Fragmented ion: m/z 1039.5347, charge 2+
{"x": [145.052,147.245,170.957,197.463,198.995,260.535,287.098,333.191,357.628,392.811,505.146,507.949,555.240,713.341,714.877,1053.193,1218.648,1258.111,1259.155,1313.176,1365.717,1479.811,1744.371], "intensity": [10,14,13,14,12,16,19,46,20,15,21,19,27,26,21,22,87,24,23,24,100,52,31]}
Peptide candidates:
* AENGDLLFGTIDTWLVWK, probability 60%
* other, probability 40%
Ions assigned: internal NGD = 287.098, y(2) = 333.191, b(7) = 713.341, y(10) = 1218.648, y(11) = 1365.717

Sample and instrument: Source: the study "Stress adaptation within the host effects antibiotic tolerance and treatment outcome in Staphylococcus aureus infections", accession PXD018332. The sample analysed here came from Staphylococcus aureus. The protease used was trypsin. Spectra from Q Exactive.